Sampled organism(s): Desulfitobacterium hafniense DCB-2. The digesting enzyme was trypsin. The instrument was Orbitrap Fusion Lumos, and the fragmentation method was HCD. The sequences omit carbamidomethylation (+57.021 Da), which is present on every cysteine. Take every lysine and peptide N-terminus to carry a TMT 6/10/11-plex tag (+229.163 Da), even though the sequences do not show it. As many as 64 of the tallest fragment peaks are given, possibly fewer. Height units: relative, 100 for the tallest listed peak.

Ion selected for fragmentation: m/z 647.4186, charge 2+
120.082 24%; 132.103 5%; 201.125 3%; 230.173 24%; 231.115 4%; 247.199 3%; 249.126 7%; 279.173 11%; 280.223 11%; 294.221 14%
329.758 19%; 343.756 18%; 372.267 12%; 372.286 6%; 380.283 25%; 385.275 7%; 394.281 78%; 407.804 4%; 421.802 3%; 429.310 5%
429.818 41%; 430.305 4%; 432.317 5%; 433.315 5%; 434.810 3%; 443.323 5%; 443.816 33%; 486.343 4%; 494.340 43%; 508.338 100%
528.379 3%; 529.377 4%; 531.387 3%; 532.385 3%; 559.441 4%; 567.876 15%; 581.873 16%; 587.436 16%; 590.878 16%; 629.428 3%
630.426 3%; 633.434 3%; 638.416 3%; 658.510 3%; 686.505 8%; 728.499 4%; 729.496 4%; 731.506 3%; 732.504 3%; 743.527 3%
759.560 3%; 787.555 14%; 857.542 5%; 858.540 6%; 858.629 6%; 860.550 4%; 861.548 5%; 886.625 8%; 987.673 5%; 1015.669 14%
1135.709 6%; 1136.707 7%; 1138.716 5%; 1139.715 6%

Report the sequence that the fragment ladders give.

The neutral mass of the precursor (m/z 647.4186, 2+) is 1292.823 Da.

b series | from N-terminus | start H+ (1.007):
b1 587.436: +586.429 = K(+229.16) with the terminal +229.16
b2 686.505: +99.069 = V
b3 787.555: +101.050 = T
b4 886.625: +99.070 = V
b5 1015.669: +129.044 = E
From the last b ion to the whole peptide (MH+, less water): 260.15 = a gap, perhaps F + L/I

Result: KVTVE<gap 260.15>, incomplete where a mass is shown.

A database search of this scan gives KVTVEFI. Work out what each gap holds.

FI accounts for the 260.15 gap (calc. 260.152).
Calculated mass 1292.811 Da; observed 1292.823 Da.

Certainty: almost certain
Labelled peaks: y1+ (132.10), y2+ (279.17), b1+ (587.44), b2+ (686.51), b3+ (787.56), b4+ (886.63), b4++ (443.82), b5+ (1015.67), b5++ (508.34), b6++ (581.87), b4-H2O++ (434.81), a1+ (559.44), a2+ (658.51), a3+ (759.56), a4+ (858.63), a5+ (987.67), precursor-H2O++ (638.42), immonium F (120.08), cleaved tag (230.17)